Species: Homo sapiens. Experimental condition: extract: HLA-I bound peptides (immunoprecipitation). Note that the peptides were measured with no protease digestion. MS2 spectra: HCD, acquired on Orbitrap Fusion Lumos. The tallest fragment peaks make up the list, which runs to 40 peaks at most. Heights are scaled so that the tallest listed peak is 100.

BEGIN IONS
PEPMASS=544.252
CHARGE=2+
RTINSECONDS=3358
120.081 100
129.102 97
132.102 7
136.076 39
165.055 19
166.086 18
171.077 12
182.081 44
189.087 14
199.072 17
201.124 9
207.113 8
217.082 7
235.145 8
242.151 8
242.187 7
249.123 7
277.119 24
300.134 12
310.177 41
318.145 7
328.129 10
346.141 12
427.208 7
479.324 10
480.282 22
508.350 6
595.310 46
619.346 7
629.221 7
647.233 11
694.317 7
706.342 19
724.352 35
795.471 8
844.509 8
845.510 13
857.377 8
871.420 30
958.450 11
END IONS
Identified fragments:
* 182.081 = y1 +Y
* 310.177 = y2 +K
* 480.282 = y4 +GL
* 595.310 = y5 +D
* 724.352 = y6 +E
* 871.420 = y7 +F
* 958.450 = y8 +S
* 217.082 = b2 +ES
* 706.342 = y6-H2O
* 427.208 = y7-H2O++
* 199.072 = b2-H2O
* 346.141 = b3-H2O
* 647.233 = b6-H2O
* 189.087 = a2
* 242.187 = LK internal
* 249.123 = FE-CO internal
* 277.119 = FE internal
* 120.081 = immonium F
* 136.076 = immonium Y
Peptide: ESFEDGLKY (99%)
PTMs: none
Calculated mass: 1086.4870 Da
Matched intensity: 63%
Protein match: Nuclear receptor corepressor 1 (NCOR1, O75376)
Position in protein: 1306-1314
Taxon: Homo sapiens
Neutral mass: 1086.489 Da
Order not fixed by the main ion series: G6-L7